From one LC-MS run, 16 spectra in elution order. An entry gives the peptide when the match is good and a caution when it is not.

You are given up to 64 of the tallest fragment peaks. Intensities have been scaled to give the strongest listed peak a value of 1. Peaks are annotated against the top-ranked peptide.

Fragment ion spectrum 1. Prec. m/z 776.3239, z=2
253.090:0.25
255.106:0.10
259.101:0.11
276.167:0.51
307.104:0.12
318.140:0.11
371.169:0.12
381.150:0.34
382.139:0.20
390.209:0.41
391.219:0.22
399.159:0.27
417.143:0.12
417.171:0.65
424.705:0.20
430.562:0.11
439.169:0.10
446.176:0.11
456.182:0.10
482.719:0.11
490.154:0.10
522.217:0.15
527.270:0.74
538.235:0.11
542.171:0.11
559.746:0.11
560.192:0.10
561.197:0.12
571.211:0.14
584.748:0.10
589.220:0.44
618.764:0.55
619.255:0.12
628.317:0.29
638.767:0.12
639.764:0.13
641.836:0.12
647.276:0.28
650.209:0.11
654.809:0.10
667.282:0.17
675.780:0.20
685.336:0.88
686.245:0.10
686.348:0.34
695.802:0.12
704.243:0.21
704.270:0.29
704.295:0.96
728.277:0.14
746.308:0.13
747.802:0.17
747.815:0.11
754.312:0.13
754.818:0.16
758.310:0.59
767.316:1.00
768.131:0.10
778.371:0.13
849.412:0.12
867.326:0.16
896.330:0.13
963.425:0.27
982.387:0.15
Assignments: 276.167 is y2 +TR, 390.209 is y3 +N, 527.270 is y4 +H, 628.317 is y5 +T, 685.336 is y6 +G, 963.425 is y8 +DY, 618.764 is y11^2+ +TGD, 647.276 is y12^2+ +G, 675.780 is y13^2+ +G, 704.295 is y14^2+ +G, 747.815 is y15^2+ +S, 259.101 is b4, 417.171 is b6 +GT, 589.220 is b8 +GD, 704.243 is b9 +D, 638.767 is y12-NH3^2+, 667.282 is y13-NH3^2+, 399.159 is b6-H2O, 456.182 is b7-H2O, 571.211 is b8-H2O, 686.245 is b9-H2O, 767.316 is parent-H2O^2+
Peptide call: GSGGGTGDDYGTHNTR [99%]

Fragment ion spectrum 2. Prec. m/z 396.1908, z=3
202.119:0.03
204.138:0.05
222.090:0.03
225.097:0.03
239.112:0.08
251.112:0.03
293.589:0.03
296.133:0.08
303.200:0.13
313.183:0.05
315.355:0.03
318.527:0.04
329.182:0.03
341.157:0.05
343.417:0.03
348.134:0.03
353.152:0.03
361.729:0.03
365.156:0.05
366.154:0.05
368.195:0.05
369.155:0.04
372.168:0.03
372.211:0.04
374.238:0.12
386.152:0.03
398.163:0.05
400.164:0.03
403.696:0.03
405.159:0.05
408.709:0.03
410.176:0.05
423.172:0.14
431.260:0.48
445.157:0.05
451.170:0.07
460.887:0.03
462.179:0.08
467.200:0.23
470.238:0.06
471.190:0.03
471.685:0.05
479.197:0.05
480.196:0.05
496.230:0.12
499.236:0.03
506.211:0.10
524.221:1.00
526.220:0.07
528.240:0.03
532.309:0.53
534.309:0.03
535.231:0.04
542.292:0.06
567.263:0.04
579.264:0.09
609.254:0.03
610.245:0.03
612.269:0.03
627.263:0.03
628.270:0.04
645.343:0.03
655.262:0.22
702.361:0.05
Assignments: 204.138 is y2 +GK, 303.200 is y3 +V, 374.238 is y4 +A, 431.260 is y5 +G, 532.309 is y6 +T, 239.112 is b2 +TH, 296.133 is b3 +G, 353.152 is b4 +G, 410.176 is b5 +G, 467.200 is b6 +G, 524.221 is b7 +G, 655.262 is b8 +M, 645.343 is y7-H2O, 702.361 is y8-H2O, 408.709 is y10-H2O^2+, 225.097 is b6-H2O^2+, 506.211 is b7-H2O, 398.163 is b10-H2O^2+, 627.263 is a8, 329.182 is internal TGAV
Peptide call: THGGGGGMTGAVGK [99%]

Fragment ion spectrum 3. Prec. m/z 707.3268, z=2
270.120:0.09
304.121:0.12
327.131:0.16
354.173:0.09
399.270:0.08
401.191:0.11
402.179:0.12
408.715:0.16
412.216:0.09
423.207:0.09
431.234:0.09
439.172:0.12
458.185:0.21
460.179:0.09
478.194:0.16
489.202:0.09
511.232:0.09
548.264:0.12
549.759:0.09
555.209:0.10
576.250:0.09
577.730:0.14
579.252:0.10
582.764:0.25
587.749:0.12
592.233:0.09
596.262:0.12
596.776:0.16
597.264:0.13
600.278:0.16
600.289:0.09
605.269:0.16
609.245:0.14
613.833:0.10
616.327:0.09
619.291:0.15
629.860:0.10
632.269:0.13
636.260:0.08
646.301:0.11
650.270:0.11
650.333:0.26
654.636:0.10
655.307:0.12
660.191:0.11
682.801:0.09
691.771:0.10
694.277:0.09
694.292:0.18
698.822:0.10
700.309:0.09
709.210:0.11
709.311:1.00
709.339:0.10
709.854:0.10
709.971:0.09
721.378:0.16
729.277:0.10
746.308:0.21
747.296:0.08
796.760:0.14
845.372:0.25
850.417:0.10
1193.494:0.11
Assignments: 650.333 is y6, 721.378 is y7 +A, 850.417 is y8 +E, 605.269 is b11^2+, 655.307 is y12-NH3^2+, 327.131 is b3-NH3, 746.308 is b7-H2O, 747.296 is b7-NH3, 596.262 is b11-H2O^2+, 646.301 is b12-NH3^2+, 698.822 is parent-NH3^2+
Peptide call: SQQGYEATKDTVS [90%]

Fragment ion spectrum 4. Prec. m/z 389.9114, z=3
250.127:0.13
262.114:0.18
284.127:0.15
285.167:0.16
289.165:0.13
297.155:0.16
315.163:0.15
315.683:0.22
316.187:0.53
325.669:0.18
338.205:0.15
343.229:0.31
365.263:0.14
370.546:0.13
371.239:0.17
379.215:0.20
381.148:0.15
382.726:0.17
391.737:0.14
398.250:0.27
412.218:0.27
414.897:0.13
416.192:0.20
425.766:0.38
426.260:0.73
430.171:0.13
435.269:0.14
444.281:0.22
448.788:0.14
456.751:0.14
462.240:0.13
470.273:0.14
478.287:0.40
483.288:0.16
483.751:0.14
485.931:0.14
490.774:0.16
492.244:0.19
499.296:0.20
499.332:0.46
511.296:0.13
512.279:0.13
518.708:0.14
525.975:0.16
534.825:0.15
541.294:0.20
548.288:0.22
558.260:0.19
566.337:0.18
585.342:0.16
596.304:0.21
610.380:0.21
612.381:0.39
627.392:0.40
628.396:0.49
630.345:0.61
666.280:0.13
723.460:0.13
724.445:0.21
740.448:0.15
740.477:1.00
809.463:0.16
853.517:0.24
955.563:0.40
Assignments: 343.229 is y3 +PVK, 499.332 is y4 +R, 627.392 is y5 +Q, 740.477 is y6 +I, 955.563 is y8 +SQ, 478.287 is y8^2+, 534.825 is y9^2+ +I, 723.460 is y6-NH3, 426.260 is y7-NH3^2+, 398.250 is internal IQR
Peptide call: VISQIQRPVK [99%]

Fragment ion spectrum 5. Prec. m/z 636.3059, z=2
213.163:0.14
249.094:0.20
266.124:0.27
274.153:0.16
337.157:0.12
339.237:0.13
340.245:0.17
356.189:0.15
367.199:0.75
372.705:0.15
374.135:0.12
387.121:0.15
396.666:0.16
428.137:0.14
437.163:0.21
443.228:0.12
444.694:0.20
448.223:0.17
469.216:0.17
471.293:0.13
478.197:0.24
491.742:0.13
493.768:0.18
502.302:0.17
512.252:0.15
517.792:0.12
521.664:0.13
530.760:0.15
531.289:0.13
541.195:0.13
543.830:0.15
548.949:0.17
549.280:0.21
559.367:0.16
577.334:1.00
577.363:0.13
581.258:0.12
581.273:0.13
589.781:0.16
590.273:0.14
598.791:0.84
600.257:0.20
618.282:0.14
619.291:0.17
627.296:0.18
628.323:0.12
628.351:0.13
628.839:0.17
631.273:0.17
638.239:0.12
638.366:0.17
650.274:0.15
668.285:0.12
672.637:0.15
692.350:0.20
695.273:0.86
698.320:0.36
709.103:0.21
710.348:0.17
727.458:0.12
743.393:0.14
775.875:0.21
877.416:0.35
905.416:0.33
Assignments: 367.199 is y3 +KYG, 577.334 is y5 +PI, 692.350 is y6 +D, 266.124 is b2 +HQ, 337.157 is b3 +A, 695.273 is b6 +DQD, 396.666 is b7^2+ +P, 905.416 is b8 +I, 598.791 is b10^2+ +KY, 249.094 is b2-NH3, 444.694 is b8-NH3^2+, 589.781 is b10-H2O^2+, 590.273 is b10-NH3^2+, 877.416 is a8, 627.296 is parent-H2O^2+, 339.237 is internal PIK, 502.302 is internal PIKY
Peptide call: HQADQDPIKYG [99%]

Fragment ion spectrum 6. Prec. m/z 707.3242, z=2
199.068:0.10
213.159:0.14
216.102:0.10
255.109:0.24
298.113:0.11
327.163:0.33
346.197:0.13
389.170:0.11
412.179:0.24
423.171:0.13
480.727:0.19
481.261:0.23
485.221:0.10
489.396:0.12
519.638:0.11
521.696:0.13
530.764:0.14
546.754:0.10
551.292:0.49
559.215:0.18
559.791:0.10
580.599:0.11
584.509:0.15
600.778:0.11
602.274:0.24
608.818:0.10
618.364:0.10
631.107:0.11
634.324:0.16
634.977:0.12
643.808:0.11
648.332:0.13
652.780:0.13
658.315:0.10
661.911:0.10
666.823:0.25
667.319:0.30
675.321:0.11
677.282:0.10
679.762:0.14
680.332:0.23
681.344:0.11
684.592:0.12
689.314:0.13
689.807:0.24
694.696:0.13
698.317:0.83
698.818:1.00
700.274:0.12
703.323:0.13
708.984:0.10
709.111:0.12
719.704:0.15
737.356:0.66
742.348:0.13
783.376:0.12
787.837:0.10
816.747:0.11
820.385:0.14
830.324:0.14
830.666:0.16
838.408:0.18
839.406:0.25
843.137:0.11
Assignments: 551.292 is y5, 680.332 is y6 +E, 737.356 is y7 +G, 838.408 is y8 +T, 677.282 is b7, 820.385 is y8-H2O, 199.068 is b2-NH3, 255.109 is b3-H2O, 412.179 is b5-NH3, 559.215 is b6-NH3, 675.321 is parent-CH4SO^2+, 698.317 is parent-H2O^2+, 698.818 is parent-NH3^2+
Peptide call: QSGVGM[Oxidation]TGEAGRTF [90%]

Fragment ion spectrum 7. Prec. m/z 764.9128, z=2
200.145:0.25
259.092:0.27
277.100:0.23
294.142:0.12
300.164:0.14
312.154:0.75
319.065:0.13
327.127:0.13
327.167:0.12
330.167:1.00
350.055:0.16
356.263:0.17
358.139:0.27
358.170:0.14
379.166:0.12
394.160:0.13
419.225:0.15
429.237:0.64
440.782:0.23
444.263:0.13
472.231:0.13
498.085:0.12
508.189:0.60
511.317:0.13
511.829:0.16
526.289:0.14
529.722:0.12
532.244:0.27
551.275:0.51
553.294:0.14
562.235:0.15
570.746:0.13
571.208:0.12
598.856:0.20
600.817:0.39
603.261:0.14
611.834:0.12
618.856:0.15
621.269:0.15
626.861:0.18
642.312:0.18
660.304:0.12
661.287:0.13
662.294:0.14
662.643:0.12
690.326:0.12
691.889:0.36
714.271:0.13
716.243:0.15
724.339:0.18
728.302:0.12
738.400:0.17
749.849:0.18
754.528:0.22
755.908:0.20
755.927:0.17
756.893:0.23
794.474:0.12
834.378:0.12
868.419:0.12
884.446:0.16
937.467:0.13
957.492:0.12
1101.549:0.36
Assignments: 277.100 is y2 +EE, 508.189 is y5 +SSG, 621.269 is y6 +I, 834.378 is y8 +NV, 356.263 is b3 +VKK, 511.317 is b9^2+, 626.861 is b12^2+ +SSG, 259.092 is y2-H2O, 603.261 is y6-H2O, 755.908 is parent-H2O^2+
Peptide call: VKKPIENVISSGEE [35%]

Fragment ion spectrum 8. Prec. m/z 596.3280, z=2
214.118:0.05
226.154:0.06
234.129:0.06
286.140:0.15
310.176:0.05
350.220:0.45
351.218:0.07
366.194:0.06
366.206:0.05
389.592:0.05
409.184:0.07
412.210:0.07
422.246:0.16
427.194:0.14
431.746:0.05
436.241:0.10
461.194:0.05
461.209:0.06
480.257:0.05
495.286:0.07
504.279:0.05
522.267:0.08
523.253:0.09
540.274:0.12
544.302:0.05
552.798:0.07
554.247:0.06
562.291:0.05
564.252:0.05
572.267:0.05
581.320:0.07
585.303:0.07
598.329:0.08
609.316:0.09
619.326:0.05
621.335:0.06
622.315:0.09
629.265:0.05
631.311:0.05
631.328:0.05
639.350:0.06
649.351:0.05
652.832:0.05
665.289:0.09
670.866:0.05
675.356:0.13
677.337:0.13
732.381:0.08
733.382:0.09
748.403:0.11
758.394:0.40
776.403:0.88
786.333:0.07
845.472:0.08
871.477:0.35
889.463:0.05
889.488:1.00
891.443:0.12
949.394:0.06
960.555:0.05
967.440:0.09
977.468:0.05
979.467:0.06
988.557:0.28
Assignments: 350.220 is b3 +VLH, 675.356 is b7, 776.403 is b8 +T, 889.488 is b9 +I, 988.557 is b10 +V, 286.140 is y3-NH3, 758.394 is b8-H2O, 871.477 is b9-H2O, 436.241 is b9-H2O^2+, 214.118 is internal VN, 427.194 is internal PNGGT, 540.274 is internal PNGGTI
Peptide call: VLHPNGGTIVNA [90%]

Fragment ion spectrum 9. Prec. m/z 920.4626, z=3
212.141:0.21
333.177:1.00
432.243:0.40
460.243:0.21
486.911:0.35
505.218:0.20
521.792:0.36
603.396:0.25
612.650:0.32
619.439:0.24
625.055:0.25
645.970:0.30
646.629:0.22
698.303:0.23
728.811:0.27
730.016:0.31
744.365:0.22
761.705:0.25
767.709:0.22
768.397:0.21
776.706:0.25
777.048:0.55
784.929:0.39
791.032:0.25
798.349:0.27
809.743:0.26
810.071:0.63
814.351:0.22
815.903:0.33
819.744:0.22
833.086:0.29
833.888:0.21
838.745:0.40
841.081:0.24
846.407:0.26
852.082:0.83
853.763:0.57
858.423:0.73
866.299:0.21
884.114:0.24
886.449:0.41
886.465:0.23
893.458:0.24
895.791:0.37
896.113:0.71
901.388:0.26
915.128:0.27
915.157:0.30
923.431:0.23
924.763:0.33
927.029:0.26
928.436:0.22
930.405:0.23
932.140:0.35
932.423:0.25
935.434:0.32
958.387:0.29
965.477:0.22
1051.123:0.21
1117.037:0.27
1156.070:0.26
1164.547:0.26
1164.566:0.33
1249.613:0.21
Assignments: 333.177 is y4, 432.243 is y5 +V, 1164.566 is b23^2+, 1156.070 is b23-NH3^2+
Peptide call: VKKPIENMTSSGNQVDQGGGSNVVSGIG [60%]

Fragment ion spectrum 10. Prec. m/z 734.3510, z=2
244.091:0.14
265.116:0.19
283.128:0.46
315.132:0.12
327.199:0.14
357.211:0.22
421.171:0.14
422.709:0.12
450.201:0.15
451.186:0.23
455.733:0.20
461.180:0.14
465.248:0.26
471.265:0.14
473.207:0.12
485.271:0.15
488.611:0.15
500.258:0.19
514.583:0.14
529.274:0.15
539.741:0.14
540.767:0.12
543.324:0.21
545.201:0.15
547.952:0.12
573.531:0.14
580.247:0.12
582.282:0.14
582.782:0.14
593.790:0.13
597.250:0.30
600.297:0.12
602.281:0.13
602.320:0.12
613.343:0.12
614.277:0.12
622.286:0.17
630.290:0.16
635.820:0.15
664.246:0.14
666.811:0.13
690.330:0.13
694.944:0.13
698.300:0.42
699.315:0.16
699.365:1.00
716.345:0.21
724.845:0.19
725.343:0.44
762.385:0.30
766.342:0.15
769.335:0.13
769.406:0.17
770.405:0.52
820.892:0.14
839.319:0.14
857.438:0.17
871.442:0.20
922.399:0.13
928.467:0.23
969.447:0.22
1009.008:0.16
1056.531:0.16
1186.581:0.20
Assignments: 283.128 is y2 +YT, 597.250 is y6, 698.300 is y7 +T, 769.335 is y8 +A, 357.211 is b3 +DKI, 485.271 is b4 +Q, 600.297 is b5 +D, 699.365 is b6 +V, 770.405 is b7 +A, 871.442 is b8 +T, 928.467 is b9 +G, 500.258 is b10^2+ +A, 1056.531 is b11 +G, 265.116 is y2-H2O, 451.186 is y4-H2O, 582.282 is b5-H2O, 455.733 is b9-H2O^2+, 725.343 is parent-H2O^2+, 244.091 is internal QD, 315.132 is internal GAGE, 421.171 is internal AGEY
Peptide call: DKIQDVATGAGEYT [99%]

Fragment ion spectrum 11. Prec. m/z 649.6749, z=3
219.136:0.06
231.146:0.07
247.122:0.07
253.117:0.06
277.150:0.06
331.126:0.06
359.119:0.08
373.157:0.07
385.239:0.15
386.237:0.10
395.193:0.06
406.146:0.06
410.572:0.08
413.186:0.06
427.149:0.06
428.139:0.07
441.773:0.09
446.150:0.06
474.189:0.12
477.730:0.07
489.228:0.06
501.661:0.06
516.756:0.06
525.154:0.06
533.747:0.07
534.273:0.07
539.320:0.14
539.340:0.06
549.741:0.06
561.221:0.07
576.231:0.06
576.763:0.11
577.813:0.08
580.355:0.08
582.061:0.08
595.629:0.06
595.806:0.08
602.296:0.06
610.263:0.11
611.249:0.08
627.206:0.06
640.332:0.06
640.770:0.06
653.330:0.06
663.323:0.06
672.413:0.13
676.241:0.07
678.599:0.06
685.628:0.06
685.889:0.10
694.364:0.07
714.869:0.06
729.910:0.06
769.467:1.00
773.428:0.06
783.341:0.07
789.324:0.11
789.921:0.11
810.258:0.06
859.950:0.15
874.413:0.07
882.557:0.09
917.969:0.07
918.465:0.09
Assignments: 672.413 is y6, 769.467 is y7 +P, 385.239 is y7^2+, 882.557 is y8 +I, 441.773 is y8^2+, 685.889 is y12^2+, 859.950 is y16^2+, 789.324 is b8
Peptide call: IDSSSSPDIYIPQAGRIK [90%]

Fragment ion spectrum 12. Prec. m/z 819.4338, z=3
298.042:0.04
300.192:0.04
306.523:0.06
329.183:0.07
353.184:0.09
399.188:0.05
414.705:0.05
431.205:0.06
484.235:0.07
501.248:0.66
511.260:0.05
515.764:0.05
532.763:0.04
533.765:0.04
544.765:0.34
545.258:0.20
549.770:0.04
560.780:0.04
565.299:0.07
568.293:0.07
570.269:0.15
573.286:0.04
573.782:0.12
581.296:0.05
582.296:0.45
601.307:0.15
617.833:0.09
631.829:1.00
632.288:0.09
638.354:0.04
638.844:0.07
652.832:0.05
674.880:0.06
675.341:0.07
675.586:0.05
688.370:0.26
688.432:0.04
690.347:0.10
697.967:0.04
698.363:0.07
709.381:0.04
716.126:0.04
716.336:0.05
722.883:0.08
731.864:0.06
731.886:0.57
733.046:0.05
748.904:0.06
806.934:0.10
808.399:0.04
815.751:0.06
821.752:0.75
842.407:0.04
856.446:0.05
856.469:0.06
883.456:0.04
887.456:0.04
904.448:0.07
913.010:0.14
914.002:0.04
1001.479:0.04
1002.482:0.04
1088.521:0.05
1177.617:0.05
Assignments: 545.258 is y5, 632.288 is y6 +S, 806.934 is b15^2+, 856.469 is b16^2+ +V, 913.010 is b17^2+ +I
Peptide call: HKIATPANWKPGDPVVISPDVTN [60%]

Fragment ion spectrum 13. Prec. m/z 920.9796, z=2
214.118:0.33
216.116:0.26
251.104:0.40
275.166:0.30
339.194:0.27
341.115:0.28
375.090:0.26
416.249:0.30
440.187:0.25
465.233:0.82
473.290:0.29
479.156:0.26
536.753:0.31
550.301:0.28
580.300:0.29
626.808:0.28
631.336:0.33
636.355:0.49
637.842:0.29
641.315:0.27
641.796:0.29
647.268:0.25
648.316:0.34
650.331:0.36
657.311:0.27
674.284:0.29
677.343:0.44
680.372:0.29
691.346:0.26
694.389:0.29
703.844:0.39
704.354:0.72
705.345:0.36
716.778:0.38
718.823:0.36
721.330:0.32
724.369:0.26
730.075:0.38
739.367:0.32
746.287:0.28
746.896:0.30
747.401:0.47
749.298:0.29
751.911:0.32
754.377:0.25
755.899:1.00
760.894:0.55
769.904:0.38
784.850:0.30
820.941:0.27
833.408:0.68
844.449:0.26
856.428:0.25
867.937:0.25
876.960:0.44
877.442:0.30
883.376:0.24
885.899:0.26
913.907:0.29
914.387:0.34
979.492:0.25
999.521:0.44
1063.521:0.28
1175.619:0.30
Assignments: 416.249 is y4, 631.336 is y7 +GGT, 979.492 is y10 +HPN, 251.104 is b2 +SY, 465.233 is b4 +IT, 999.521 is b9, 769.904 is b15^2+, 844.449 is b8-H2O, 704.354 is b14-H2O^2+, 760.894 is b15-H2O^2+, 867.937 is b17-NH3^2+
Peptide call: SYITGQVLHPNGGTIVNA [65%]

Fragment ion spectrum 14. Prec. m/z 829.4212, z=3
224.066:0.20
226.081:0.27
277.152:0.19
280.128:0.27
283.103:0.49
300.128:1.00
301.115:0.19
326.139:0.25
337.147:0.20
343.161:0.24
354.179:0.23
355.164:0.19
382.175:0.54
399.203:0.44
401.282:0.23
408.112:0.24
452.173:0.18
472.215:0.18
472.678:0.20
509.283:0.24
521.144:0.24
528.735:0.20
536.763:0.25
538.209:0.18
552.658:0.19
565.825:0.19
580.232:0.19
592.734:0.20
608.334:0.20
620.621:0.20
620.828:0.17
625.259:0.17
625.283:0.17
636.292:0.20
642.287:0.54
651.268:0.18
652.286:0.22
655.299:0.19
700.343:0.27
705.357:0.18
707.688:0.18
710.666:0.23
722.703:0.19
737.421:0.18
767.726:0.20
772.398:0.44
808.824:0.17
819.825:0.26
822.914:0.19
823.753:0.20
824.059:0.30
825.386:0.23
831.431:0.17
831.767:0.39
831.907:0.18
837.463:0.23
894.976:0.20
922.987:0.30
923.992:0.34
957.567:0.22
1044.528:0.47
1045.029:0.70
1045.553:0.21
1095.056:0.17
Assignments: 509.283 is y10^2+, 565.825 is y11^2+ +I, 837.463 is y17^2+, 922.987 is y20^2+ +GGG, 1044.528 is y22^2+ +DQ, 772.398 is y24^3+ +QV, 300.128 is b3 +GNQ, 399.203 is b4 +V, 642.287 is b6 +DQ, 283.103 is b3-NH3, 382.175 is b4-NH3, 625.259 is b6-NH3, 823.753 is parent-NH3^3+, 301.115 is internal DQG, 343.161 is internal QVD, 1045.029 is y22^2+ 13C
Peptide call: GNQVDQGGGSNVVSGIGETVGKLGEK [60%]

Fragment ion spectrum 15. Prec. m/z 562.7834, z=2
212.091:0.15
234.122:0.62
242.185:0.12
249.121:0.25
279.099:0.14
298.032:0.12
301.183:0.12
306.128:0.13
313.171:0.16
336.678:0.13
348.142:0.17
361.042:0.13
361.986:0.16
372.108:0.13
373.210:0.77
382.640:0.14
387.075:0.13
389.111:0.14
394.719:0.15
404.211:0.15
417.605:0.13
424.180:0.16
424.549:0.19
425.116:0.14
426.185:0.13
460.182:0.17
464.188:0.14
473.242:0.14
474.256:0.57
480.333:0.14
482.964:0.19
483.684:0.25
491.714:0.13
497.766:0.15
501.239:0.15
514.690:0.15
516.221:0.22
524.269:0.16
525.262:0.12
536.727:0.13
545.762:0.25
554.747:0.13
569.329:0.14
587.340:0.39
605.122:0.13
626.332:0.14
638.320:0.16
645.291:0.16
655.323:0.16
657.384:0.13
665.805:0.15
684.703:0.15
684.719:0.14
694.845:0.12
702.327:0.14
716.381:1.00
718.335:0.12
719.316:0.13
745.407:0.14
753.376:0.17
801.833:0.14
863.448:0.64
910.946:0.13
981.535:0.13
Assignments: 373.210 is y3 +PEK, 474.256 is y4 +T, 587.340 is y5 +I, 716.381 is y6 +E, 863.448 is y7 +F, 569.329 is y5-H2O, 234.122 is a2
Peptide call: NFFEITPEK [99%]

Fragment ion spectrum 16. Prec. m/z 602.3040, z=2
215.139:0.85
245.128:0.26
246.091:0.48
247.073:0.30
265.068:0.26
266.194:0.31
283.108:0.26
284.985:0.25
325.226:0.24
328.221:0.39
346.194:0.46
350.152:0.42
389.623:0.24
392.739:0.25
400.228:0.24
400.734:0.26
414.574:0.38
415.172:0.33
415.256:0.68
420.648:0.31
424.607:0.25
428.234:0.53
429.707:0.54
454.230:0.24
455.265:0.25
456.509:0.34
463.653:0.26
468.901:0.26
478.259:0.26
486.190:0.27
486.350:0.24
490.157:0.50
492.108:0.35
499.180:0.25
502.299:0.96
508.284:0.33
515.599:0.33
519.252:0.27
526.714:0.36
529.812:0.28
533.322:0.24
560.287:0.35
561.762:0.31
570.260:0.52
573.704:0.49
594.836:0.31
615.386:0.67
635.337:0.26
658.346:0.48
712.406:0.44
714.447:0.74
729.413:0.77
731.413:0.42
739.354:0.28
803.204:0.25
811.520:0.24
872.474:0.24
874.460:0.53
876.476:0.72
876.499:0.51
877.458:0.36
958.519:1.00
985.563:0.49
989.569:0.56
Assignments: 346.194 is y3 +VVE, 502.299 is y4 +R, 615.386 is y5 +L, 714.447 is y6 +V, 958.519 is y8 +DE, 246.091 is b2 +NM, 490.157 is b4 +DE, 429.707 is b7^2+ +VLR
Peptide call: NMDEVLRVVE [99%]

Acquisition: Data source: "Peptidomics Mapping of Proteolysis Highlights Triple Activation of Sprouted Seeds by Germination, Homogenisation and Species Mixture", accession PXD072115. The study examines how germination, homogenisation of sprouts and co-incubation of homogenates from different species enhance proteolysis of seed proteins. Peptides released from chickpea, lentil, mung bean and broccoli were profiled in soaked seeds, sprouted seeds, and homogenised sprouts incubated alone or mixed with other species. Endogenous peptides loaded on EvoTips; EvoSep One 30 samples-per-day method on a C18 Endurance column (15 cm), 44 min gradient; timsTOF Pro positive mode with TIMS and PASEF data-dependent acquisition, m/z 100-1700. The instrument was timsTOF Pro.